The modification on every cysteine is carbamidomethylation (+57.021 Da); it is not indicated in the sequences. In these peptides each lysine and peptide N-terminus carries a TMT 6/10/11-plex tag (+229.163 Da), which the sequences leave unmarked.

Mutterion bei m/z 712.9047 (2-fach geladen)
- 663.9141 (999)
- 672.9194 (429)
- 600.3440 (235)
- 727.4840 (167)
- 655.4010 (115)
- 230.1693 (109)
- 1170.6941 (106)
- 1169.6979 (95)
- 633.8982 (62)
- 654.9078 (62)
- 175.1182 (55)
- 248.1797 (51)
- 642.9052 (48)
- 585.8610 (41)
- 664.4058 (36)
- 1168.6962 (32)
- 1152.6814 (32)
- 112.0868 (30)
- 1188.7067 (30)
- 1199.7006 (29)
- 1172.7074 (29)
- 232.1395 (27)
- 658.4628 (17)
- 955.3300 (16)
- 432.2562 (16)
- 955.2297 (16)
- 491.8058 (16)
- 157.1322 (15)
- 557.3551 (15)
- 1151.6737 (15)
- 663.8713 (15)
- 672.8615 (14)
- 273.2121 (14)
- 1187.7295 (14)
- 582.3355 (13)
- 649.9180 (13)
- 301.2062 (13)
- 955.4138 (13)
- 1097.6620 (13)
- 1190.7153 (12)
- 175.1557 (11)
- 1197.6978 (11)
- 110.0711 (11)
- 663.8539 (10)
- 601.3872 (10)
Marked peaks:
175.1182	y1 +R
232.1395	y2 +G
432.2562	y4 +SL
600.3440	y6 +PA
301.2062	b1 +A
658.4628	b2 +K
582.3355	y6-18
727.4840	b3-98
491.8058	b6-98^2
273.2121	a1
663.9141	parent-98^2
112.0868	immonium R-17
230.1693	intact tag
Possible identities:
  AKS[Phospho]PASLGR	99%
Molecular formula: C53[13C]8H108N15[15N]2O19P | Error: -0.4 ppm | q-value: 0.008 | Species: Chlamydomonas reinhardtii | Observed mass: 1423.795 Da | Order not fixed by the main ion series: P4-A5, S6-L7

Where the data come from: Sample from Chlamydomonas reinhardtii. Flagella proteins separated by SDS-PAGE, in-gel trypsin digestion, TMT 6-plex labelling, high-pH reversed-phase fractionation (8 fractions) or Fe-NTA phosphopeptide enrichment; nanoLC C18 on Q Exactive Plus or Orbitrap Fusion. Cleaved with trypsin. The technique used to fragment the peptides was HCD.